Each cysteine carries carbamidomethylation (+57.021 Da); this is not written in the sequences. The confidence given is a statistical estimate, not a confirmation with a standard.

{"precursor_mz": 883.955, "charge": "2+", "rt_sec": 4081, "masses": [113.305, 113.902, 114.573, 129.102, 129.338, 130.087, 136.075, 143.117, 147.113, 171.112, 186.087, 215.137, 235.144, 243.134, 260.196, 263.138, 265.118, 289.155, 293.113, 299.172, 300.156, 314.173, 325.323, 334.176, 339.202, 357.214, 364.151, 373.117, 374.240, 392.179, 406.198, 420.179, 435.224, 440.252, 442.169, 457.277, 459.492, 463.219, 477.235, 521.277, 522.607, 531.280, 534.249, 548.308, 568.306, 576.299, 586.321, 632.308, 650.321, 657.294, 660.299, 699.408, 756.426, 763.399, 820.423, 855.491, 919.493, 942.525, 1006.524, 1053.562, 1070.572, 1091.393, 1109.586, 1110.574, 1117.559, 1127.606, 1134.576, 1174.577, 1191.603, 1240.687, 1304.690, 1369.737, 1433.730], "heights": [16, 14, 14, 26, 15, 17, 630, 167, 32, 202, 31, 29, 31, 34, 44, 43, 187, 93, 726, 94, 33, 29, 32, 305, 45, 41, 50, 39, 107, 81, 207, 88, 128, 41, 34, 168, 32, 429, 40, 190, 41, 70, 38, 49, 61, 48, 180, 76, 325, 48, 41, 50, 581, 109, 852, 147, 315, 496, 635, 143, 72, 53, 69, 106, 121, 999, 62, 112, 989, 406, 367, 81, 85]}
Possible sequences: {"AVYELGQSVGIEM(ox)NLK": "firm"}
Modified residues: oxidation on M13 | Calculated monoisotopic mass: 1765.8920 Da | Backbone bonds with an ion: 14 of 15 | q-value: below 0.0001 | Measured neutral mass: 1765.895 Da | Order not shown by the fragments: A1-V2
Matched peaks: 147.11 y1, 260.20 y2, 374.24 y3, 521.28 y4, 650.32 y5, 763.40 y6, 820.42 y7, 919.49 y8, 1006.52 y9, 1134.58 y10, 1191.60 y11, 1304.69 y12, 1433.73 y13, 171.11 b2, 334.18 b3, 463.22 b4, 576.30 b5, 129.10 y1-18, 130.09 y1-17, 357.21 y3-17, 457.28 y4-64, 586.32 y5-64, 632.31 y5-18, 699.41 y6-64, 756.43 y7-64, 855.49 y8-64, 942.53 y9-64, 1117.56 y10-17, 1127.61 y11-64, 1174.58 y11-17, 1240.69 y12-64, 1369.74 y13-64, 143.12 a2, 435.22 a4, 548.31 a5, 186.09 int(GQ), 215.14 int(EL-28), 235.14 int(VY-28), 243.13 int(EL), 263.14 int(VY), 265.12 int(YE-28), 293.11 int(YE), 299.17 int(LGQ), 300.16 int(ELG), 392.18 int(VYE), 406.20 int(YEL), 136.08 immonium Y

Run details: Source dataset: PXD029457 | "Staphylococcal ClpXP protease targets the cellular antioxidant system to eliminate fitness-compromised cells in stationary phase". Sample species: Staphylococcus aureus. Peptides were produced with trypsin as the protease. Recorded on Orbitrap Fusion Lumos.